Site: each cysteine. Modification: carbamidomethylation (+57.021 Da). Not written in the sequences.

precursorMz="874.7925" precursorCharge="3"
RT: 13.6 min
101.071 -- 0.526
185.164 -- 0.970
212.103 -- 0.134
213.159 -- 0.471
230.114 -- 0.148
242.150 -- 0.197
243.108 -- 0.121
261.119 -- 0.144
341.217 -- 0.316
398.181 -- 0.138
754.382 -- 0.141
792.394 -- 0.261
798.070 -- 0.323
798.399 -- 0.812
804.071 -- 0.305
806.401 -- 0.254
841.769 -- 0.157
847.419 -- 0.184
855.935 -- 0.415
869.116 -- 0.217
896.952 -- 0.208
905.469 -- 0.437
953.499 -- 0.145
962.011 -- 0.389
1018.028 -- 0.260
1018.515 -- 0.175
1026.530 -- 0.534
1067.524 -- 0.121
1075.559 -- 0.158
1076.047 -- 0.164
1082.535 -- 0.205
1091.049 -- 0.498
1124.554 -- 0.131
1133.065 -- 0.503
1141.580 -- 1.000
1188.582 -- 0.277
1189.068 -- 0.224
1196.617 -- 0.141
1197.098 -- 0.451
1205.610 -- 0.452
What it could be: {"VLQTEELVVNKQQRETKNSHQN": 0.99}
Modified residues: none
Molecular formula: C109H184N36O39
Calculated monoisotopic mass: 2621.3521 Da
Error: +1.3 ppm
Share of listed intensity explained: 77%
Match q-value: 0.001
Organism: Homo sapiens
Specificity: one end was not made by the enzyme
Peak assignments:
101.071	immonium Q
185.164	a2
212.103	int QT-18
213.159	b2
230.114	int QT
242.150	int LQ
243.108	y4^2
261.119	y2
341.217	b3
398.181	y3
804.071	y20^3
806.401	y13^2
841.769	y21^3
847.419	y14-17^2
855.935	y14^2
869.116	precursor-17^3
896.952	y15-17^2
905.469	y15^2
953.499	y16-17^2
962.011	y16^2
1018.028	y17-17^2
1026.530	y17^2
1082.535	y18-17^2
1091.049	y18^2
1133.065	y19-17^2
1141.580	y19^2
1197.098	y20-17^2
1205.610	y20^2

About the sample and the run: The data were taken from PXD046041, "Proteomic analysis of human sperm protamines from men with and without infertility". Species: Homo sapiens. Proteins were cut into peptides with chymotrypsin. Instrument | Orbitrap Fusion Lumos.